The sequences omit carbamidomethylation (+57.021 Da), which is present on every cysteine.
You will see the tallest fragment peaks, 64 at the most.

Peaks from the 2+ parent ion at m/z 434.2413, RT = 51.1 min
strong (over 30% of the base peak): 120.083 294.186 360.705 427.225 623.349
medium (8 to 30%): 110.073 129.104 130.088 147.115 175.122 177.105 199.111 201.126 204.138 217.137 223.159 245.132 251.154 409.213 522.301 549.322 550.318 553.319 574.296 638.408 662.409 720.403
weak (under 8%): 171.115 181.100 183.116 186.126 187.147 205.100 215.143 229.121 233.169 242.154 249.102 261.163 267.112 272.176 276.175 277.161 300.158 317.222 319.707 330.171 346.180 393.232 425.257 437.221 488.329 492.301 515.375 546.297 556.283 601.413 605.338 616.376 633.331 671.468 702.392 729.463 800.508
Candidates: {"FPTIDFK": "99%"}
Mods: none
Chemical formula: C43H62N8O11
Theoretical neutral mass: 866.4538 Da
Precursor mass error: +16.4 ppm
Intensity explained: 68%
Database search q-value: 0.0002
Protein's organism: Brochothrix thermosphacta
Peak annotations: 120.083 imm F, 129.104 y1-H2O, 130.088 y1-NH3, 147.115 y1, 171.115 internal-PT-CO, 181.100 internal-PT-H2O, 187.147 internal-TI-CO, 199.111 internal-PT, 201.126 internal-ID-CO, 215.143 internal-TI, 217.137 a2, 229.121 internal-ID, 245.132 b2, 276.175 y2-H2O, 277.161 y2-NH3, 294.186 y2, 330.171 internal-TID, 346.180 b3, 360.705 y6²⁺, 409.213 y3, 427.225 internal-PTID, 522.301 y4, 546.297 a5, 556.283 b5-H2O, 574.296 b5, 605.338 y5-H2O, 623.349 y5, 702.392 y6-H2O, 720.403 y6
Looks chimeric with: GFIGVAFR, charge 2, m/z 433.75; its peaks: 175.122 y1, 205.100 b2, 393.232 y3, 492.301 y4, 549.322 y5, 662.409 y6

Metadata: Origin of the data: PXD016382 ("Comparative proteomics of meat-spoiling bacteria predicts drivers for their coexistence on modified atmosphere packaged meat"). Sample conditions: material: bacterial cells; medium: meat simulation medium; time: exponential growth phase. Cleaved with trypsin. Instrument: Q Exactive HF-X, HCD.